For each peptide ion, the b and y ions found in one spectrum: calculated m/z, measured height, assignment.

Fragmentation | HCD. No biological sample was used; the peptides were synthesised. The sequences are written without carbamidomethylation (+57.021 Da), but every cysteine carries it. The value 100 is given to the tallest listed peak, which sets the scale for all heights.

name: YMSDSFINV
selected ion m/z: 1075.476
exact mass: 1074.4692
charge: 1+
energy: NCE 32
232.129 : 68 = y2
295.111 : 100 = b2
345.213 : 15 = y3
382.143 : 38 = b3
497.170 : 90 = b4
584.202 : 45 = b5
731.271 : 53 = b6
844.355 : 15 = b7

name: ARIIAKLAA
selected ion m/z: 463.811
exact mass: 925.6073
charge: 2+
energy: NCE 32
161.092 : 27 = y2
228.146 : 5 = b2
274.176 : 4 = y3
327.227 : 4 = b6 2+
341.230 : 3 = b3
383.769 : 53 = b7 2+
402.271 : 2 = y4
419.287 : 35 = b8 2+
428.292 : 9 = y8 2+
454.314 : 11 = b4
473.308 : 2 = y5
525.351 : 43 = b5
653.446 : 100 = b6
766.530 : 18 = b7

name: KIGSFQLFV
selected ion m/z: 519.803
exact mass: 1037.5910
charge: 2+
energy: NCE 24
118.086 : 20 = y1
242.186 : 2 = b2
265.155 : 45 = y2
331.187 : 9 = b6 2+
378.239 : 3 = y3
386.240 : 2 = b4
387.729 : 16 = b7 2+
461.263 : 9 = b8 2+
506.297 : 1 = y4
661.367 : 25 = b6
774.451 : 100 = b7
921.519 : 39 = b8

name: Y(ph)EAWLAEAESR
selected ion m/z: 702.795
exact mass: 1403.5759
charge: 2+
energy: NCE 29
175.119 : 4 = y1
262.151 : 11 = y2
373.080 : 55 = b2
391.194 : 7 = y3
444.117 : 41 = b3
462.231 : 20 = y4
481.241 : 2 = y8 2+
591.273 : 29 = y5
630.196 : 18 = b4
662.310 : 94 = y6
743.280 : 8 = b5
775.394 : 100 = y7
814.317 : 3 = b6
961.474 : 53 = y8
1032.511 : 41 = y9
1161.553 : 2 = y10

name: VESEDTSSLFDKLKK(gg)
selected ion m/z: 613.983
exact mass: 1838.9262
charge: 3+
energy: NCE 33
229.118 : 59 = b2
261.156 : 45 = y1
316.150 : 6 = b3
389.251 : 30 = y2
446.766 : 5 = y6 2+
502.335 : 20 = y3
503.308 : 4 = y7 2+
546.824 : 8 = y8 2+
590.340 : 14 = y9 2+
630.430 : 19 = y4
640.864 : 22 = y10 2+
698.378 : 36 = y11 2+
745.457 : 27 = y5
762.899 : 12 = y12 2+
806.415 : 100 = y13 2+
870.936 : 25 = y14 2+
892.525 : 48 = y6
1005.609 : 15 = y7
1092.641 : 23 = y8
1179.673 : 20 = y9
1280.721 : 9 = y10
1395.748 : 8 = y11

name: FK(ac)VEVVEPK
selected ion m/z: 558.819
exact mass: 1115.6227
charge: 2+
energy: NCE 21
244.166 : 33 = y2
318.181 : 77 = b2
373.208 : 9 = y3
417.250 : 23 = b3
472.277 : 6 = y4
485.284 : 11 = y8 2+
546.292 : 6 = b4
571.345 : 8 = y5
645.361 : 8 = b5
700.388 : 35 = y6
744.429 : 7 = b6
799.456 : 100 = y7
873.472 : 14 = b7
969.562 : 3 = y8

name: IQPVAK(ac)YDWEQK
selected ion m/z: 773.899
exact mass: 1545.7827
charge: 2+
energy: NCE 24
242.150 : 26 = b2
275.171 : 1 = y2
438.271 : 3 = b4
590.293 : 3 = y4
653.327 : 100 = y10 2+
679.414 : 2 = b6
705.320 : 3 = y5
717.357 : 2 = y11 2+
868.384 : 6 = y6
1038.489 : 5 = y7
1109.526 : 11 = y8
1208.595 : 2 = y9
1305.647 : 59 = y10